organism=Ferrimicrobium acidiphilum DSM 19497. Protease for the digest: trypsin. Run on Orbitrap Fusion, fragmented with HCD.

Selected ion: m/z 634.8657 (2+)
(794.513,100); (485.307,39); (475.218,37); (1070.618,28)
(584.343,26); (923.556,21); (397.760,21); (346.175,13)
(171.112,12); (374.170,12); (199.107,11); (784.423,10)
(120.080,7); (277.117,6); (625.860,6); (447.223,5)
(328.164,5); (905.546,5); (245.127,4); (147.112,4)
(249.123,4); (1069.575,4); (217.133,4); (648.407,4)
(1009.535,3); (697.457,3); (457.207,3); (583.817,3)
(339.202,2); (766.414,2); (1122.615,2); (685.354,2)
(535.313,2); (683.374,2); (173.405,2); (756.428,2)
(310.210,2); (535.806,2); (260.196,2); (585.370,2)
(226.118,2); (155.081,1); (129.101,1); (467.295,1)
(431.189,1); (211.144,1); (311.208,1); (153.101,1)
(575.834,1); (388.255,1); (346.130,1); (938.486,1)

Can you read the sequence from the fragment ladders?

In neutral form, the 2+ precursor at m/z 634.8657 has a mass of 1267.717 Da.

Beginning at water plus a proton (19.018), read the y ions from the C-terminus:
y1 147.112: +128.094 = K
y2 260.196: +113.084 = L/I
y 388.255: +128.059 = tentatively Q, or A + G, order unknown
y 485.307: +97.052 = P
y 697.457: +212.150 = tentatively L/I + V, order unknown
y 794.513: +97.056 = P
y 923.556: +129.043 = E
y 1070.618: +147.062 = F
Remaining mass between the last y ion and MH+: 198.11 = tentatively P + T, order unknown

Series: b; read from: N-terminus; start: a proton (1.007):
b2 199.107: +198.100 = tentatively P + T, order unknown
b3 346.175: +147.068 = F
b4 475.218: +129.043 = E
b6 685.354: +210.136 = tentatively L/I + P, order unknown
b7 784.423: +99.069 = V
b9 938.486: +154.063 = tentatively G + P, order unknown
b10 1009.535: +71.049 = A
b11 1122.615: +113.080 = L/I
From the last b ion to the whole peptide (MH+ - H2O): 128.10 = K

Between the cleavages of b 685.354 and y 697.457, by the precursor mass: 113.08 = L/I
Between the cleavages of b 938.486 and y 388.255, by the precursor mass: 57.01 = G

Together the steps give <gap 198.100>FEPLVPGALK, with each open stretch written as its mass. Each L may be isoleucine.

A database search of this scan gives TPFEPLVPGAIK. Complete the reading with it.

198.100 Da is TP, whose residues add up to 198.100.
Its calculated mass is 1267.718 Da, and the precursor gives 1267.717.

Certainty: 0.99
Marked peaks:
  120.08 imm. F
  129.10 y1-H2O
  147.11 y1
  155.08 internal PG
  171.11 a2
  199.11 b2
  211.14 internal PL
  217.13 internal PF-CO
  226.12 internal PGA
  245.13 internal PF
  249.12 internal FE-CO
  260.20 y2
  277.12 internal FE
  310.21 internal PLV
  328.16 b3-H2O
  339.20 internal PGAI
  346.18 b3
  374.17 internal PFE
  388.26 y4
  397.76 y8++
  447.22 a4
  457.21 b4-H2O
  475.22 b4
  485.31 y5
  575.83 y11-NH3++
  584.34 y11++
  625.86 parent-H2O++
  683.37 internal PFEPLV
  685.35 b6
  697.46 y7
  756.43 a7
  766.41 b7-H2O
  784.42 b7
  794.51 y8
  905.55 y9-H2O
  923.56 y9
  938.49 b9
  1009.54 b10
  1070.62 y10
  1122.62 b11